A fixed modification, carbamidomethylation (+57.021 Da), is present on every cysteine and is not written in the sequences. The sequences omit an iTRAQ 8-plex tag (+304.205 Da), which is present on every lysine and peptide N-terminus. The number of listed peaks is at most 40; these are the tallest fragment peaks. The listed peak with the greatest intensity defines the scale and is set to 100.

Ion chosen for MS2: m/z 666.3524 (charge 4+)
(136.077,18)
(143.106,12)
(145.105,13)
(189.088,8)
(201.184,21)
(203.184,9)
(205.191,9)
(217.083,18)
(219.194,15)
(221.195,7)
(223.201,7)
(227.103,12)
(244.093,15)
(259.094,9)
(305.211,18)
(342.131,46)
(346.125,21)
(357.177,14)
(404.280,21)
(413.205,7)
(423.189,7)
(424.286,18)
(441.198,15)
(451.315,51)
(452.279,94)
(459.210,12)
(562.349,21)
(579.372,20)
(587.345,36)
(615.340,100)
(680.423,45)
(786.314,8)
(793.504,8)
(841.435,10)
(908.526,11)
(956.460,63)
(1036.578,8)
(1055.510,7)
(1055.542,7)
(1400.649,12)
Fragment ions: 451.315 y(1), 579.372 y(2), 680.423 y(3), 793.504 y(4), 908.526 y(5), 1036.578 y(6), 452.279 b(1), 615.340 b(2), 841.435 b(4), 956.460 b(5), 1055.542 b(6), 1400.649 b(9), 562.349 y(2)-17, 424.286 a(1), 587.345 a(2), 227.103 PE internal, 244.093 QD internal, 346.125 SEE internal, 357.177 IQD internal, 441.198 PEDV internal, 136.077 imm Y, 305.211 cleaved tag
ID: FYPEDVSEELIQDITQK (0.99)
Modifications: only the fixed ones
Monoisotopic mass: 2661.3999 Da
Backbone bonds with an ion: 12 of 16
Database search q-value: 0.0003
Protein match: FERM domain-containing protein (EZR, A0ABI7YAY9)
Organism: Felis catus
Neutral mass: 2661.380 Da
Residues whose order the peaks leave open: P3-E4, S7-E9

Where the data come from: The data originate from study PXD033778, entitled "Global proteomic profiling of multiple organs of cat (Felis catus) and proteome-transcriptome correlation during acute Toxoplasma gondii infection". Sample source (organism): Felis catus. The sample: time: 7 days post-infection. The protease here was trypsin. Run on TripleTOF 5600.